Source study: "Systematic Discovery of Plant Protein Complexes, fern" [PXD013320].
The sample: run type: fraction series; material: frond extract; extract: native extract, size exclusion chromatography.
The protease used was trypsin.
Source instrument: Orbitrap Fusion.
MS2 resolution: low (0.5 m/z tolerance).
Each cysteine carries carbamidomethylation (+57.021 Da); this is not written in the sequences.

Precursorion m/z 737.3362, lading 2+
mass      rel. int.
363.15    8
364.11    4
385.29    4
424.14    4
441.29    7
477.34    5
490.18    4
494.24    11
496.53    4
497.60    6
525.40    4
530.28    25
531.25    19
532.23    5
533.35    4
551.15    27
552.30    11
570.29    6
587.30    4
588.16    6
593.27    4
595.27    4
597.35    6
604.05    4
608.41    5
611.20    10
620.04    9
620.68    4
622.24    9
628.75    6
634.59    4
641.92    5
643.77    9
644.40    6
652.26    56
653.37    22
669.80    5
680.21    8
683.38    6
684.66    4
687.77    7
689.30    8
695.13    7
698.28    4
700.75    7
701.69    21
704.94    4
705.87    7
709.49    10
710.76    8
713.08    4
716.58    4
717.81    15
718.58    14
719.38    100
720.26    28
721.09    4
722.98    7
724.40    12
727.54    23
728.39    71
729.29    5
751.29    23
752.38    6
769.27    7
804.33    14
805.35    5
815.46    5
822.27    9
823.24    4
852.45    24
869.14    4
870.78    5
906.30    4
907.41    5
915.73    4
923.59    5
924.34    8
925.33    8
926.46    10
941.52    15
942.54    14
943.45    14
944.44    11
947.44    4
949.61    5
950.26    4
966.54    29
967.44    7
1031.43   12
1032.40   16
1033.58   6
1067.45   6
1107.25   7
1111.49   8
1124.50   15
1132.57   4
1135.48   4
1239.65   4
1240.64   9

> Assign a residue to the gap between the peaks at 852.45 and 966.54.
The observed gap, 114.09, agrees with the residue mass of asparagine (N), 114.04.

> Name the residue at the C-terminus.
R = arginine.

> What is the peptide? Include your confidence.
YADGTNTVTGMSTR
P(correct): 99%

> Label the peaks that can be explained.
m/z 363.15: y(3)
m/z 490.18: b(5)-H2O
m/z 494.24: y(4)
m/z 551.15: y(5)
m/z 552.30: y(5) isotope
m/z 622.24: b(6)
m/z 652.26: y(6)
m/z 653.37: y(6) isotope
m/z 728.39: prec-H2O++
m/z 751.29: y(7)
m/z 752.38: y(7) isotope
m/z 804.33: b(8)-H2O
m/z 822.27: b(8)
m/z 823.24: b(8) isotope
m/z 852.45: y(8)
m/z 906.30: b(9)-NH3
m/z 966.54: y(9)
m/z 967.44: y(9) isotope
m/z 1067.45: y(10)
m/z 1111.49: b(11)
m/z 1124.50: y(11)
m/z 1239.65: y(12)

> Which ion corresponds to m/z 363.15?
m/z 363.15 is identified as y(3), representing the last 3 residues (STR), charge 1+.

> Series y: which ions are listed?
y3, y4, y5, y6, y7, y8, y9, y10, y11 and y12.

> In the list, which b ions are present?
b6, b8 and b11.

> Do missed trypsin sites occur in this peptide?
None.